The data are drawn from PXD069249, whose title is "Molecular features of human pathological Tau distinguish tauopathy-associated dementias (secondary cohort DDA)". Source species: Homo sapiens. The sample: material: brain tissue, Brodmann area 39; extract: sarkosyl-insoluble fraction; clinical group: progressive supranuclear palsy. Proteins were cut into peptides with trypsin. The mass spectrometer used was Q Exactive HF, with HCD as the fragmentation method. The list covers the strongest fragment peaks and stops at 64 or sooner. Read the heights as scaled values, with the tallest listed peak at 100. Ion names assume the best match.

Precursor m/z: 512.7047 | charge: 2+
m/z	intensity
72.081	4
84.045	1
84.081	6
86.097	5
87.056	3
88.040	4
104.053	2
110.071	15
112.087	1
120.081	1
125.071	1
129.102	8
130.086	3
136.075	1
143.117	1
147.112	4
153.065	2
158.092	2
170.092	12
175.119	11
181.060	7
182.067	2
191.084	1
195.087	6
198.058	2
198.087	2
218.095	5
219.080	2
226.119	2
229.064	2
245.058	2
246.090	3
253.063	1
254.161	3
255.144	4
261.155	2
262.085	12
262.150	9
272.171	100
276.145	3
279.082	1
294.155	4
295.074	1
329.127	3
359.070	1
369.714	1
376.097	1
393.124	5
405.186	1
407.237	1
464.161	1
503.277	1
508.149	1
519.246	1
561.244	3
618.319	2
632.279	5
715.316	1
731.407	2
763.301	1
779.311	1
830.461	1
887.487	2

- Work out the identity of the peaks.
  87.06,a1
88.04,Imm-D
104.05,Imm-M
112.09,Imm-R-17
158.09,y1-17
175.12,y1
191.08,M(+15.99)A-28 internal
218.10,a2
219.08,M(+15.99)A internal
229.06,b2-17
246.09,b2
254.16,y2-18
255.14,y2-17
272.17,y2
279.08,MM(+15.99) internal
329.13,b3-64
376.10,b3-17
393.12,b3
464.16,b4
561.24,y5
632.28,y6
715.32,y7-64
779.31,y7

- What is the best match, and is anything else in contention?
  * NMM(+15.99)AACDPR (prob. 90%)
* NM(+15.99)MAACDPR (prob. 10%)
The fragments leave the site open.
Likely interfering peptide: HGVIVAADSR (2+), giving b2 195.09, y2 262.15, b3 294.16, b4 407.24, y5 519.25, y6 618.32, y9 887.49